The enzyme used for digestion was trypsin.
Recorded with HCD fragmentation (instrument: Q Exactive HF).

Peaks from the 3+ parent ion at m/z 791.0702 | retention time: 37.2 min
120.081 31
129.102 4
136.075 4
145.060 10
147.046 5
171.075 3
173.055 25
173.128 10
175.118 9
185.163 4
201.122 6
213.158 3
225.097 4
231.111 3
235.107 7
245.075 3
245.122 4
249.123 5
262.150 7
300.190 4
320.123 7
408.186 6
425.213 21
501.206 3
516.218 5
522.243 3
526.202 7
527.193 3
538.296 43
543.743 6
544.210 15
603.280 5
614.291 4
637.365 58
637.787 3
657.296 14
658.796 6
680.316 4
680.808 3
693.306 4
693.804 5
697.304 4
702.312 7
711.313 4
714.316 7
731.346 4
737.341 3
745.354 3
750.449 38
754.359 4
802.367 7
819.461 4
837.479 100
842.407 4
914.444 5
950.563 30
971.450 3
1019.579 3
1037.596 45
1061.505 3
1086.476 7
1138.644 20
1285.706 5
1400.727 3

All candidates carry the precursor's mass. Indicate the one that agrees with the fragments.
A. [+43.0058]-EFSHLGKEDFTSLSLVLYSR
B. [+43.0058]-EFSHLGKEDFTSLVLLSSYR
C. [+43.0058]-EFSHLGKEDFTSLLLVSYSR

Candidate A. Matching the b and y ions to the spectrum gives 22 for A, 18 for B and 19 for C.

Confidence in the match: probable
Labelled peaks: y1 = 175.12, y2 = 262.15, y3 = 425.21, y4 = 538.30, y5 = 637.37, y6 = 750.45, y7 = 837.48, y8 = 950.56, y9 = 1037.60, y10 = 1138.64, y11 = 1285.71, y12 = 1400.73, b1 = 173.06, b2 = 320.12, b4 = 544.21, b5 = 657.30, b6 = 714.32, b7 = 842.41, b8 = 971.45, b9 = 1086.48, b9^2 = 543.74, b12^2 = 711.31, y2-17 = 245.12, y3-17 = 408.19, y7-18 = 819.46, y9-18 = 1019.58, b4-18 = 526.20, b11-18^2 = 658.80, b12-18^2 = 702.31, b14-18^2 = 802.37, a1 = 145.06, a4 = 516.22, internal SL-28 = 173.13, internal LV-28 = 185.16, internal SL = 201.12, internal LV = 213.16, internal SH = 225.10, internal FT-18 = 231.11, internal FS = 235.11, internal ED = 245.08, internal FT = 249.12, internal SLV = 300.19, Imm-F = 120.08, Imm-Y = 136.08